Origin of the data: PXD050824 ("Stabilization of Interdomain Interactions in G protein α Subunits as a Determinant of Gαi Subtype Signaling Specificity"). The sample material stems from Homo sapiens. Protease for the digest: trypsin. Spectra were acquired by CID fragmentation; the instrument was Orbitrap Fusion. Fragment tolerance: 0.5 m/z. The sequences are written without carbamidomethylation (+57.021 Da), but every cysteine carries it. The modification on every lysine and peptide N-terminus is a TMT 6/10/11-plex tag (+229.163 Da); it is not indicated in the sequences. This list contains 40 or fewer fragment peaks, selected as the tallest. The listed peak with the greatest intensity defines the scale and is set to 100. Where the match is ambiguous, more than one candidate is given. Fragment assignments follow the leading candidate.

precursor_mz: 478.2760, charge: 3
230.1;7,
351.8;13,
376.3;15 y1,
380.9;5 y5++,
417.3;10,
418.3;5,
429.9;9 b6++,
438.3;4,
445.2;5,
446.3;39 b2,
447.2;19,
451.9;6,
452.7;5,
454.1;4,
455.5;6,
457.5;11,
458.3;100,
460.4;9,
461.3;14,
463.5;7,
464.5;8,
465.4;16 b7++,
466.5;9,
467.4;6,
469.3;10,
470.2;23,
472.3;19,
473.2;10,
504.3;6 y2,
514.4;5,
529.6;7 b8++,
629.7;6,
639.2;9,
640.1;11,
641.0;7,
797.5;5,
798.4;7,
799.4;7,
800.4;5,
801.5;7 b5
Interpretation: SEQVQGAQK
Probability: 99%
Alternative assignments: n/a
Molecular formula: C55[13C]8H107N15[15N]2O20; Calculated mass: 1431.8087 Da; Bonds covered: 6 of 8; Protein match: Tyrosine-protein kinase JAK1 (JAK1, P23458); Species: Homo sapiens; Neutral mass: 1431.806 Da